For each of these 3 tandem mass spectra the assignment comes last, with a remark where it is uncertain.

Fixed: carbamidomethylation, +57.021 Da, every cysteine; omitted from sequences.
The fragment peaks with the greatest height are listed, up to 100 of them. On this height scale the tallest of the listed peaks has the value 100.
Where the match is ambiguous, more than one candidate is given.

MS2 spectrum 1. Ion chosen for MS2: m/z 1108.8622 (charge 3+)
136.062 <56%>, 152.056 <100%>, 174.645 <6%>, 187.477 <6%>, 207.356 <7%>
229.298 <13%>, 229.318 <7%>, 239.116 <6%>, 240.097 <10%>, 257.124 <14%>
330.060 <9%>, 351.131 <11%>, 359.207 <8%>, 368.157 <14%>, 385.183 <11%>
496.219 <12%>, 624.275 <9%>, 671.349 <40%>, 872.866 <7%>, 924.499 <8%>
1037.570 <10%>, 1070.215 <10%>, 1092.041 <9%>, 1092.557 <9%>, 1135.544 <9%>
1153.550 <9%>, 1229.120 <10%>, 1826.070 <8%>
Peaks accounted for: y3 = 359.207, y6 = 671.349, y10 = 1135.544, b2 = 257.124, b3 = 385.183, b9 = 1153.550, y9-H3PO4 = 924.499, y10-H3PO4 = 1037.570, b2-H2O = 239.116, b2-NH3 = 240.097, b3-NH3 = 368.157, b4-NH3 = 496.219, b5-NH3 = 624.275
Plausible peptides:
1) QQQQQQQQQQQQQQHSAVLALS(+79.97)PSQSPR picked at isotope +2 [highly likely, 85%]
Theoretical neutral mass: 3321.5600 Da
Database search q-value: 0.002
Observed mass: 3323.565 Da (M+2 peak)
Order taken from the database: Q10-V18, L19-S22, P23-Q25, S26-R28

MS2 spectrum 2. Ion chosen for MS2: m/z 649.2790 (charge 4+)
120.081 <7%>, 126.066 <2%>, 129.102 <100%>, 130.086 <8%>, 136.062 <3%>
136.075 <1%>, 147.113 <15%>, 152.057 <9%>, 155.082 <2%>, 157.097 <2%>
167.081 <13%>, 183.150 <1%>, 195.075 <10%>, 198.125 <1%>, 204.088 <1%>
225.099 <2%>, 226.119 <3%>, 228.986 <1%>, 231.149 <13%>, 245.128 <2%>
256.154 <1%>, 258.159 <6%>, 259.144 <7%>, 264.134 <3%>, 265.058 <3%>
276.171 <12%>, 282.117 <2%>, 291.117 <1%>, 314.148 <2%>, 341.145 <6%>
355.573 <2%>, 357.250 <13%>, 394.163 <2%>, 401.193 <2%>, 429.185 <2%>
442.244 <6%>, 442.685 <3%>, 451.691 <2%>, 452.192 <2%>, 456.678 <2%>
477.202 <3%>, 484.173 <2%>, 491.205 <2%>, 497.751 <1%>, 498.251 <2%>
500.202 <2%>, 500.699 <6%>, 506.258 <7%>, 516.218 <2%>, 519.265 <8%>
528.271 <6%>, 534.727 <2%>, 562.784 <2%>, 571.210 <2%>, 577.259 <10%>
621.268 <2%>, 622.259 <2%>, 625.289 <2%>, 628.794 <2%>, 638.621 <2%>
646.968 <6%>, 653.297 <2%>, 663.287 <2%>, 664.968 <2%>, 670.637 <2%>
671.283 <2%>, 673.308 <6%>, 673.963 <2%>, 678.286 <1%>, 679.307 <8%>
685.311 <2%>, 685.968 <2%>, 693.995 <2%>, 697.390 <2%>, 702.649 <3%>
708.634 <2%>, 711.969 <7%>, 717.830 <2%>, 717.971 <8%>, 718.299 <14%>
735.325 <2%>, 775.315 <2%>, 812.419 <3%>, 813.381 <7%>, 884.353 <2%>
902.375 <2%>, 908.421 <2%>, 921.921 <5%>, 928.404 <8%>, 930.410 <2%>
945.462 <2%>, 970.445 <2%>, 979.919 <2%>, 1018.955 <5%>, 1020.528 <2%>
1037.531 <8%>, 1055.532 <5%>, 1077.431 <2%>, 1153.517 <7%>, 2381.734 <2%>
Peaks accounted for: y1 = 147.113, y3 = 357.250, y5 = 625.289, y7 = 813.381, y8 = 928.404, y10 = 1153.517, y10^2 = 577.259, b2 = 276.171, b12^3 = 452.192, y1-H2O = 129.102, y1-NH3 = 130.086, y10-H3PO4 = 1055.532, y10-H3PO4^2 = 528.271, y19-H2O^2 = 1018.955, b2-H2O = 258.159, b2-NH3 = 259.144, b4-H3PO4 = 442.244, b12-H3PO4^2 = 628.794, internal GHS = 282.117, internal PQD = 341.145, imm. F = 120.081
Plausible peptides:
1) KFPS(+79.97)PPHSSN(+0.98)GHSPQDTST(+79.97)SPIK [highly likely, 90%]
Theoretical neutral mass: 2593.0887 Da
Observed mass: 2593.087 Da
Order taken from the database: K1-F2, P3-H12, P14-Q15, T17-S18, T19-S20, P21-I22

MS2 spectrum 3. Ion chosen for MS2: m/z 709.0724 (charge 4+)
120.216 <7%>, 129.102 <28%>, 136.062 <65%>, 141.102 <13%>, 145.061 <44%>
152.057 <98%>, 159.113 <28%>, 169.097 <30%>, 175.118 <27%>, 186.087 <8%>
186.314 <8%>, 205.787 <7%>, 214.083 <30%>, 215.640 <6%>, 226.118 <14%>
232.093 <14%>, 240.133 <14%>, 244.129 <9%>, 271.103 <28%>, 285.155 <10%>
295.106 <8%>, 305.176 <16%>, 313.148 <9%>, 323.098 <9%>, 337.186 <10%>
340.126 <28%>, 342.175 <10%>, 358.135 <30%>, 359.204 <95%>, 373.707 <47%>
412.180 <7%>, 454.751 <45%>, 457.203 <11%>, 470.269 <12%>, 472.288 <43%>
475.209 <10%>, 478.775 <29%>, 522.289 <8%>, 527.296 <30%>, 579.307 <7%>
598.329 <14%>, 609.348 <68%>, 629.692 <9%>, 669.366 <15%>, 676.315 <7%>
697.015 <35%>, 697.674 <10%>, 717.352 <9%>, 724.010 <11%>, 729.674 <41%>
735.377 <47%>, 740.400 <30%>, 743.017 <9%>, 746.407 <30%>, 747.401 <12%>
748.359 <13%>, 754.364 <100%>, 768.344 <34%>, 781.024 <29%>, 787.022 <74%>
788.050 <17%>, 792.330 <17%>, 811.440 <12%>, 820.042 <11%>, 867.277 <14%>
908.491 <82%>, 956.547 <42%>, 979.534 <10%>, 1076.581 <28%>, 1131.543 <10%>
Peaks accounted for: y1 = 175.118, y3 = 359.204, y4 = 472.288, y5 = 609.348, y5^2 = 305.176, y6 = 746.407, y6^2 = 373.707, y8 = 956.547, y8^2 = 478.775, y9^2 = 522.289, y10^2 = 579.307, y13^2 = 735.377, y19^3 = 729.674, y21^3 = 787.022, y22^3 = 820.042, b2 = 145.061, b3 = 232.093, b6 = 475.209, y3-NH3 = 342.175, b3-H2O = 214.083, b4-H2O = 271.103, b5-H2O = 358.135, b6-H2O = 457.203, internal GSV-H2O = 226.118, internal GSV = 244.129, internal PSQ = 313.148
Plausible peptides:
1) SGSGSVGN(+0.98)GS(+79.97)SRYSPSQNSPIHHIPSR [more likely than not, 75%]
2) SGSGSVGNGSSRYS(+79.97)PSQNSPIHHIPSR picked at isotope +1 [less likely, 10%]
Observed mass: 2832.260 Da

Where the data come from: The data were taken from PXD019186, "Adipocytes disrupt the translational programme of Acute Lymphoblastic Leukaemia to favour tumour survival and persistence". The specimen is from Homo sapiens. The study asks how bone marrow adipocytes change the signalling of acute lymphoblastic leukaemia cells. Nalm-6 cells were co-cultured with 3T3-L1 adipocytes or pre-adipocytes for 24 or 72 h, then profiled by label-free phosphoproteomics. There were two biological replicates per condition, each injected twice. Nalm-6 cells isolated from co-culture, lysed in urea buffer, reduced, alkylated and trypsin digested; desalted on Oasis HLB, phosphopeptides enriched with TiO2; nanoLC (EASY-Spray C18) Q Exactive Plus, data-dependent top-15 HCD. Experimental condition: strain: Nalm-6; material: leukaemia cells isolated from co-culture; health: acute lymphoblastic leukaemia; medium: RPMI 1640 with 10% FBS; extract: phosphopeptides (TiO2 enrichment). The peptides result from digestion with trypsin. Fragmentation: HCD.